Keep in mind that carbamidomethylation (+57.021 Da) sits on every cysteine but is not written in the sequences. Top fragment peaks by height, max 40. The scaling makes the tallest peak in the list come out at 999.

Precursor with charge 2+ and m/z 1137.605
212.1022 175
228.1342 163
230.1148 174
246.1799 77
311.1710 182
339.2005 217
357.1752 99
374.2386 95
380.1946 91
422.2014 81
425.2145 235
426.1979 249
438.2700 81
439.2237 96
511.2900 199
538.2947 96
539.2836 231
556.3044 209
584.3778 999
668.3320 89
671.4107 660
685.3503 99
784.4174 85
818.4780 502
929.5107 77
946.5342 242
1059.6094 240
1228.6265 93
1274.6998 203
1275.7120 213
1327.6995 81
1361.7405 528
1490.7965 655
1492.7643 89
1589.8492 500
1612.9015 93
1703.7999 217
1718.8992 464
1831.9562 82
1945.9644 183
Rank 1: AGTVNIEVESSQLQFSPLQVK
Assignment confidence: 0.99
Modified residues: none | Formula: C100H164N26O34 | Theoretical neutral mass: 2273.1903 Da | Backbone bonds with an ion: 14 of 20
Explained peaks:
584.38: y5
671.41: y6
1490.80: y13
1361.74: y12
818.48: y7
1589.85: y14
1718.90: y15
426.20: b5-NH3
946.53: y8
1059.61: y9
425.21: b5-H2O
539.28: b6-NH3
339.20: int(PLQ)
1275.71: y11 iso1
556.30: b6
1274.70: y11
311.17: b4-H2O
212.10: b3-H2O
230.11: b3
228.13: int(NI)
685.35: b7
357.18: int(NIE)
538.29: b6-H2O
374.24: y3
668.33: b7-NH3
784.42: b8
1831.96: y16
438.27: int(PLQV)
929.51: y8-NH3
246.18: y2

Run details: Sample: Drosophila melanogaster. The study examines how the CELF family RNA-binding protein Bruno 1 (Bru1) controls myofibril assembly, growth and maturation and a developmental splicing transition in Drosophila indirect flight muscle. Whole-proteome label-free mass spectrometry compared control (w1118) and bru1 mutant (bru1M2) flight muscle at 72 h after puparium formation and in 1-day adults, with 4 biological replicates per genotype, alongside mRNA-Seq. Experimental condition: material: flight muscle. Enzyme: trypsin. Spectra from Q Exactive HF, fragmentation method HCD.